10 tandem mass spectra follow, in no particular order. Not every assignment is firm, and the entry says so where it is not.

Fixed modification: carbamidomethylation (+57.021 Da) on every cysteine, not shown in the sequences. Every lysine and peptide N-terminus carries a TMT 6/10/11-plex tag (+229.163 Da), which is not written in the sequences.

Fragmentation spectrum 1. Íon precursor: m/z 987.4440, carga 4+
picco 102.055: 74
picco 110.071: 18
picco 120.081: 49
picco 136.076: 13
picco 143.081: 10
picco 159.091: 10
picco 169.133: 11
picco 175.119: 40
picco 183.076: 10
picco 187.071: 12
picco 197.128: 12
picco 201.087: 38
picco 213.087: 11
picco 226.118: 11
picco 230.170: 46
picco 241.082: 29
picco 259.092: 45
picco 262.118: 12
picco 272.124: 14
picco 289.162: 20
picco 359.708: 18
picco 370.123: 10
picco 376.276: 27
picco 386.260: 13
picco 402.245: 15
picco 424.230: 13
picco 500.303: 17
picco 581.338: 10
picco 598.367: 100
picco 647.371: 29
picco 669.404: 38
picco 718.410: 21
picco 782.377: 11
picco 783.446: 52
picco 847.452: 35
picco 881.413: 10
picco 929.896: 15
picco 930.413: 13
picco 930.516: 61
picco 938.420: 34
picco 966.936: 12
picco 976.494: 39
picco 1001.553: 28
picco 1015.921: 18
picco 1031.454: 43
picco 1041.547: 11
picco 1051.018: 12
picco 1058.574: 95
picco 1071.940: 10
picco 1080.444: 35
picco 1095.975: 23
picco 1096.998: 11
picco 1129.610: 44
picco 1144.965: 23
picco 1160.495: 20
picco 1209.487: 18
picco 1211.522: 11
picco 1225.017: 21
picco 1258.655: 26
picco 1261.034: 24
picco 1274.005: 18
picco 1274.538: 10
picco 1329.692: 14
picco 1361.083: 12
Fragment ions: no ion series assigned
Sequence: no peptide assigned

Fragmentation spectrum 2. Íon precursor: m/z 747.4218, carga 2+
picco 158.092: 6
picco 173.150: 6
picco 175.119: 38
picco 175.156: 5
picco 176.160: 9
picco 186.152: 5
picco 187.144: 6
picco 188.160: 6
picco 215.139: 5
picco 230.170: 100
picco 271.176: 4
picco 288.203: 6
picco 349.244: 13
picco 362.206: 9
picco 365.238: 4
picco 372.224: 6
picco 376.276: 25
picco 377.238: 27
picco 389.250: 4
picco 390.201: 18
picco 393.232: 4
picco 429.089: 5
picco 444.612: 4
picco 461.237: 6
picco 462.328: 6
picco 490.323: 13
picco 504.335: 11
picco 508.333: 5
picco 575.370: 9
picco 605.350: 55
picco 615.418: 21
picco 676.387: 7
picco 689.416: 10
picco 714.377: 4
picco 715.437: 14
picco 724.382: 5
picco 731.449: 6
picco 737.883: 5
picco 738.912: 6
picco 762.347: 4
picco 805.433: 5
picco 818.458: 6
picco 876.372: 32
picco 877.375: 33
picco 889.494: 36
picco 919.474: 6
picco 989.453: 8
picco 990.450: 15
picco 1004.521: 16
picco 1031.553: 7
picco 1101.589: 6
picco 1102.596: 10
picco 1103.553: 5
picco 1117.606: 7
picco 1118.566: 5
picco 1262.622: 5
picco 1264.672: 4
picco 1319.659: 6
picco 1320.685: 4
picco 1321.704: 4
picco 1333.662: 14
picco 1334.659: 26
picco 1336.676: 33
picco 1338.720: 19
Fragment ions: no ion series assigned
Sequence: no confident match

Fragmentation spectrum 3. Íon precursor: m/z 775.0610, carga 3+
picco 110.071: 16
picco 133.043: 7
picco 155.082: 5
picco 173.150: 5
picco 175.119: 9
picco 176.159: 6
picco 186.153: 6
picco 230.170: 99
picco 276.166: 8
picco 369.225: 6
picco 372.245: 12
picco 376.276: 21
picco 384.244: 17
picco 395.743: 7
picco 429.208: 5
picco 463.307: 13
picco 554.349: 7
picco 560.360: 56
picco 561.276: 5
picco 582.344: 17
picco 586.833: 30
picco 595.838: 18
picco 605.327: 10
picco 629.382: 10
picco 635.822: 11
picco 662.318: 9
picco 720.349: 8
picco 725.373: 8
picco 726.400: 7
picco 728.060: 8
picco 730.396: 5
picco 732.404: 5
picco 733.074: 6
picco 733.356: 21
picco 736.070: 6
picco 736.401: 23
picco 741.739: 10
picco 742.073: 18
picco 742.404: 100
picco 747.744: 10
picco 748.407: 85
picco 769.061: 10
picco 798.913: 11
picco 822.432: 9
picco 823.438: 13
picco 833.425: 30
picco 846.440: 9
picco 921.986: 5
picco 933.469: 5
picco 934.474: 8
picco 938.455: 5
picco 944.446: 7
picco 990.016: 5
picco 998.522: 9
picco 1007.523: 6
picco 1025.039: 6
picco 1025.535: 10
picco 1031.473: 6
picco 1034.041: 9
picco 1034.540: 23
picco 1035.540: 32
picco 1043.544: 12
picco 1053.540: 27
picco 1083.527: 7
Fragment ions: no ion series assigned
Sequence: no confident match

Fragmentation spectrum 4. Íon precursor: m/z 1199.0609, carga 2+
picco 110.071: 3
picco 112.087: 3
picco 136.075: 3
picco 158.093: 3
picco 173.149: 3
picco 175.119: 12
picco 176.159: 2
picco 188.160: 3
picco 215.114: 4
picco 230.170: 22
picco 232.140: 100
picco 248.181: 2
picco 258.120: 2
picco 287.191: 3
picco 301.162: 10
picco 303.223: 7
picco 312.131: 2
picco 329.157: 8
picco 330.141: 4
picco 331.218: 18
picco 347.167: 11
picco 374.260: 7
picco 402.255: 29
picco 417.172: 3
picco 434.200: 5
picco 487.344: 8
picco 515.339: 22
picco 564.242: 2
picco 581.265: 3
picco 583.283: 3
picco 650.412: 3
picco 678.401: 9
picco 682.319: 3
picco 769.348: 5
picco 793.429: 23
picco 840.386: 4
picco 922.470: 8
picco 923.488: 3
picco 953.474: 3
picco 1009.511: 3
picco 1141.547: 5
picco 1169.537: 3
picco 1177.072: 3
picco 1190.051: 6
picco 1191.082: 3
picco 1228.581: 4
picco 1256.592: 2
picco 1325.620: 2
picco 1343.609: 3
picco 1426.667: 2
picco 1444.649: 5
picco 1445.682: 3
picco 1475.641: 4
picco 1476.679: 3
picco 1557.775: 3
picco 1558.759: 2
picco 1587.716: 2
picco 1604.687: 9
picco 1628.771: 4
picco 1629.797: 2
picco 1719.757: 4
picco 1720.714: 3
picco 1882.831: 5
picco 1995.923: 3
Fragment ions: no ion series assigned
Sequence: no peptide assigned

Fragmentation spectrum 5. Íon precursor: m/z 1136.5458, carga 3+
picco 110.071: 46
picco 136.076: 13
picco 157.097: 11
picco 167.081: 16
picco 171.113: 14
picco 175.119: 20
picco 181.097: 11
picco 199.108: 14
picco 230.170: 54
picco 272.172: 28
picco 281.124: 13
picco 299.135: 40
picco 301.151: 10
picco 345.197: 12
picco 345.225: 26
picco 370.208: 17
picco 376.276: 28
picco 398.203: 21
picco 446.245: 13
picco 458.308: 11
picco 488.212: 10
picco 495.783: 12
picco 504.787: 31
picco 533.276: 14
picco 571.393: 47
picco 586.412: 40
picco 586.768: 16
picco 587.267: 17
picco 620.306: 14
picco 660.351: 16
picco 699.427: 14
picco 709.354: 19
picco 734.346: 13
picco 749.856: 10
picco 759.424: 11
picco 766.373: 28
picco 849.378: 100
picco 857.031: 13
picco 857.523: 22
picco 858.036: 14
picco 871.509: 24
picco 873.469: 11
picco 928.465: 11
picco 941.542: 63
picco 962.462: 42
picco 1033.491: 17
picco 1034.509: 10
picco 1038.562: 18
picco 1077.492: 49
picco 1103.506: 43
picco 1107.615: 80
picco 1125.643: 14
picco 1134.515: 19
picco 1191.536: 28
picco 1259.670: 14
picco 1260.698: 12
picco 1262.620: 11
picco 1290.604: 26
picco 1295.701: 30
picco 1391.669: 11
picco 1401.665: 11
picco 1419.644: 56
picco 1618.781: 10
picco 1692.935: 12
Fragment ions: no ion series assigned
Sequence: not identified

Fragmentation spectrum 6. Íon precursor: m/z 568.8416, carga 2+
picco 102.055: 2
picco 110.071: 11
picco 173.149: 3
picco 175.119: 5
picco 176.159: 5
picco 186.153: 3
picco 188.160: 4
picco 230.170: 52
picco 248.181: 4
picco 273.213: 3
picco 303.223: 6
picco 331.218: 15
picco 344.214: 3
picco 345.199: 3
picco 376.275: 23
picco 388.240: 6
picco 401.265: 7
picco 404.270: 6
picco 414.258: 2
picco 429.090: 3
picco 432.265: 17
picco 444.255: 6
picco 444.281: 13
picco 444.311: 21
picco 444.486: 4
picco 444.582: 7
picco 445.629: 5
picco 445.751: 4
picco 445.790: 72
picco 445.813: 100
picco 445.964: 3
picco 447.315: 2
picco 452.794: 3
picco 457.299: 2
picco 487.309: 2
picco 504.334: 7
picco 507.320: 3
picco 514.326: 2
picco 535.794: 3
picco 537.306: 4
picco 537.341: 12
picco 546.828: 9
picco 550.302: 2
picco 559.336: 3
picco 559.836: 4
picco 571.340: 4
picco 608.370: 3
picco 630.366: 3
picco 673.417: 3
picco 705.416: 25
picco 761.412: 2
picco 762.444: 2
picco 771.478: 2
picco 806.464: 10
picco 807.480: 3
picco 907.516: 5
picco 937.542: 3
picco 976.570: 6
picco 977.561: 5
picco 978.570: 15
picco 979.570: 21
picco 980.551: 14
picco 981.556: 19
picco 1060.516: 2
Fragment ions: no ion series assigned
Sequence: no confident match

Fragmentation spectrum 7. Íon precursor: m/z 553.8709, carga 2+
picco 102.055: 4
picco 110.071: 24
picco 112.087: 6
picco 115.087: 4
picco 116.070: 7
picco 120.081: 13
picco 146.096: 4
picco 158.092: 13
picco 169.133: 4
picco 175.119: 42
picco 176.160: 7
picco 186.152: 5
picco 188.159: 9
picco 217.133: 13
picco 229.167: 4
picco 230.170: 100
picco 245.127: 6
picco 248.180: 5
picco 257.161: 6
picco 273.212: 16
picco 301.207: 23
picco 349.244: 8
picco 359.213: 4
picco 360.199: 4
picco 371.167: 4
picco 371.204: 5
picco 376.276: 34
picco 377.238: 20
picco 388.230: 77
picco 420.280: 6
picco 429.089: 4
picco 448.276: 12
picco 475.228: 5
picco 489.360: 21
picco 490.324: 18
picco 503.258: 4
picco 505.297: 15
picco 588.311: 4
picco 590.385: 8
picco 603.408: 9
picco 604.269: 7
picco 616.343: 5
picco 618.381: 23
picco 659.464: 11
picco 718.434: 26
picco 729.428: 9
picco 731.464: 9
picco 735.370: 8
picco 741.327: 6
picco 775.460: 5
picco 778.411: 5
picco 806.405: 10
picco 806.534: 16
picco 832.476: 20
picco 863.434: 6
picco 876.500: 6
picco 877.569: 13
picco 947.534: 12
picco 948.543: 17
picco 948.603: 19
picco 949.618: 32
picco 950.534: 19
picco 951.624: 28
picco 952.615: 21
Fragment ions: no ion series assigned
Sequence: no confident match

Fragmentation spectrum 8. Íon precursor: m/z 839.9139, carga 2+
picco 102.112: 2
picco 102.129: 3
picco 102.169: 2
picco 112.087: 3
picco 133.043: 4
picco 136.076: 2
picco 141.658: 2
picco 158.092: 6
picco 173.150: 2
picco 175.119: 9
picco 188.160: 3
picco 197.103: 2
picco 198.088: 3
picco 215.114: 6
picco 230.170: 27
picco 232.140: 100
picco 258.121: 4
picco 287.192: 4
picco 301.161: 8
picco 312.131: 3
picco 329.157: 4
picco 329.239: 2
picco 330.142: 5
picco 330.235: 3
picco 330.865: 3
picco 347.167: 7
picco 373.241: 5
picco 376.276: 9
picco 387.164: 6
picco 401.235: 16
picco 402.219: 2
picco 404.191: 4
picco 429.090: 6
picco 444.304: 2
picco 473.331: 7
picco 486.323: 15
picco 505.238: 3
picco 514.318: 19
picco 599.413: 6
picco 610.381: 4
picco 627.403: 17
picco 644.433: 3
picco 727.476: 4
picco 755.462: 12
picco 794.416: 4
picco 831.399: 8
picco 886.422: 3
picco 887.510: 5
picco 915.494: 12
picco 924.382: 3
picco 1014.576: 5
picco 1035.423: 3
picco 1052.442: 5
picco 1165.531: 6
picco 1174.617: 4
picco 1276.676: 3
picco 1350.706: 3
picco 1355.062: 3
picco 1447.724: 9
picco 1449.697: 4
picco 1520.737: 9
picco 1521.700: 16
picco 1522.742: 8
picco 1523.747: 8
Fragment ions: no ion series assigned
Sequence: no peptide assigned

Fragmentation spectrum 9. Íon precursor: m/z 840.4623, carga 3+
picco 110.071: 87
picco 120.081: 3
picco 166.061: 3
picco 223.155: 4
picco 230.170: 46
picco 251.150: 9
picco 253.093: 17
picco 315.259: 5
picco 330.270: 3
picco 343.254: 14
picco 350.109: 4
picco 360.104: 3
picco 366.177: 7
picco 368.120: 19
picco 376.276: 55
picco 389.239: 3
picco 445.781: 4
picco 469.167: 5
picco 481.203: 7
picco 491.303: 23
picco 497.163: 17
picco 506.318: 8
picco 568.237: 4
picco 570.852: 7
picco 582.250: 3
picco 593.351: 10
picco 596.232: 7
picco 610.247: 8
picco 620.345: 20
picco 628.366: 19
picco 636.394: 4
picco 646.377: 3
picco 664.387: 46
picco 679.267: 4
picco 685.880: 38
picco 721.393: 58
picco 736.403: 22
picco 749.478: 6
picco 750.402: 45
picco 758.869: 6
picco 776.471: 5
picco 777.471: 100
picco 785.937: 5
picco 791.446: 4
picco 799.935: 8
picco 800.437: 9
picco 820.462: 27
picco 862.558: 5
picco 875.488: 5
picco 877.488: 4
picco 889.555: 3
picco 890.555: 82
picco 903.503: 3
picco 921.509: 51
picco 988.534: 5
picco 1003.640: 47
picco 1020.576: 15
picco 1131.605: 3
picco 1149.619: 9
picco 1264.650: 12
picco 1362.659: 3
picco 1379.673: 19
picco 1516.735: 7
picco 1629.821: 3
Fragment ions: y6 = 890.555; y6^2+ = 445.781; y7 +L = 1003.640; imm(F) = 120.081
Sequence: GNQGLPGFSGLSGDLGLKGMR [speculative, 35%]

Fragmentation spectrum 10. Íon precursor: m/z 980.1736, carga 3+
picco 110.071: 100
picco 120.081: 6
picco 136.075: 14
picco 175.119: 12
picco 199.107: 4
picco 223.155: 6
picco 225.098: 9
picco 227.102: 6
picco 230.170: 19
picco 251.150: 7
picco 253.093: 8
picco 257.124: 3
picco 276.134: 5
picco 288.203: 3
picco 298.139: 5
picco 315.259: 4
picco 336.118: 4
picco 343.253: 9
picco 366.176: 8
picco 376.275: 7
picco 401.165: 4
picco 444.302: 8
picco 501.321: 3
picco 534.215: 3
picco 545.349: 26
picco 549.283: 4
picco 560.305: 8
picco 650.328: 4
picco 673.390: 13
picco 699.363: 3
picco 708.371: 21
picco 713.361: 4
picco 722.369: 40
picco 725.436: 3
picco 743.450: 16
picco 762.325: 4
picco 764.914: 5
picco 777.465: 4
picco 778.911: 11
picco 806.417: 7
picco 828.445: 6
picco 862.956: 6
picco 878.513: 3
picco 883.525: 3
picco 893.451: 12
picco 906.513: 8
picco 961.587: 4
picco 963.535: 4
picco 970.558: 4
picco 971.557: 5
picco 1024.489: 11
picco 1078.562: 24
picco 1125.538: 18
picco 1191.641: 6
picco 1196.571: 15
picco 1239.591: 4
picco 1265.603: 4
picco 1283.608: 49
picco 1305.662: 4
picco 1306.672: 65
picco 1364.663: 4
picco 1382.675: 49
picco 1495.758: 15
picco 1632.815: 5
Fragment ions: no ion series assigned
Sequence: no confident match

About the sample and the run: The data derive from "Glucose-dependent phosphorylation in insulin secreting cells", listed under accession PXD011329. Taxonomy: Rattus norvegicus. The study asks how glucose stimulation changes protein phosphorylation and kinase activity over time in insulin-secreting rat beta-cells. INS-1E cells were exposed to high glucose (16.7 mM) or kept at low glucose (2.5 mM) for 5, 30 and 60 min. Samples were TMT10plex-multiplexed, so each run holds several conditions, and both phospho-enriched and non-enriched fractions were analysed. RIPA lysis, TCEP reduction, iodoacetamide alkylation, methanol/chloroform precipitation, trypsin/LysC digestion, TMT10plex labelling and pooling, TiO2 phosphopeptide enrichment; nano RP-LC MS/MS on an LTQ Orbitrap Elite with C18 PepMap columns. Protease used: trypsin. Spectrometer: LTQ Orbitrap Elite.